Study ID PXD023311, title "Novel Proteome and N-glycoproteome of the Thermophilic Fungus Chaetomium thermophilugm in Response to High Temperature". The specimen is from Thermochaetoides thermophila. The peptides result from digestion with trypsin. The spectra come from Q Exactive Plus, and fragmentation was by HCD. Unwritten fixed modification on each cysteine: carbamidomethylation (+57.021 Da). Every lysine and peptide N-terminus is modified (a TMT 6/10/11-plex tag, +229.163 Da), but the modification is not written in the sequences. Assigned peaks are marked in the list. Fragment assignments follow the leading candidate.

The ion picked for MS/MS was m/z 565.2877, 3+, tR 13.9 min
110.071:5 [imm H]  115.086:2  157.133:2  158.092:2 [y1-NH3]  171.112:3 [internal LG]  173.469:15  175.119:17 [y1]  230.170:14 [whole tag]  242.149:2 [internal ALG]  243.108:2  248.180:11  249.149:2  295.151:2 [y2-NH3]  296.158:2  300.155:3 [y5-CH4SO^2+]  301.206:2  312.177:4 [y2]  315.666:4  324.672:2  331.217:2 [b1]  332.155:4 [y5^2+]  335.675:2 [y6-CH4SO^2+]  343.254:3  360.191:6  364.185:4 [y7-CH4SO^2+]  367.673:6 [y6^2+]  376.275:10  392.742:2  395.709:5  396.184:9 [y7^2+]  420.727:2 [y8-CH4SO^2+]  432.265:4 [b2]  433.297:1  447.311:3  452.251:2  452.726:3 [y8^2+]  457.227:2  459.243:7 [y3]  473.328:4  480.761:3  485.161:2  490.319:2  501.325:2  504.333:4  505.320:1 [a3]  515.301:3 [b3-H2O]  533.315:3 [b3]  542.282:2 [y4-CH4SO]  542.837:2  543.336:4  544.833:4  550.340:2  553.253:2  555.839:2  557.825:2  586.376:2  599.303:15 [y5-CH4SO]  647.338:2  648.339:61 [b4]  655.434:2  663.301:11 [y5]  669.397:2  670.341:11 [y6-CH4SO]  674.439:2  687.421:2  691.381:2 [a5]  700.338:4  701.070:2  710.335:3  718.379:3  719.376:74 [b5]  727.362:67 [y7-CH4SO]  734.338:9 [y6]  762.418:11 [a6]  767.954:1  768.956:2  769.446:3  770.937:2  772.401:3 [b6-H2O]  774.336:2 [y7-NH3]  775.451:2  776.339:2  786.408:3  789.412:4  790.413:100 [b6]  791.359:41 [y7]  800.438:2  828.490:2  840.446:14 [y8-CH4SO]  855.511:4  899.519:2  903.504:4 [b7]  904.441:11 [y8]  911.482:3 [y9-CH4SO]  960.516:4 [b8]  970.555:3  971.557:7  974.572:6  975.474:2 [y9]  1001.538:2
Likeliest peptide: TTTDAALGAGM[Oxidation]FHR
Confidence: 0.99
Mods: oxidation on M11 | Molecular formula: C69[13C]4H117N20[15N]O23S | Calculated monoisotopic mass: 1692.8456 Da | Mass error: -2.6 ppm | Explained intensity: 75% | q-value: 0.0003 | Organism: Chaetomium thermophilum | Residues whose order the peaks leave open: G10-M11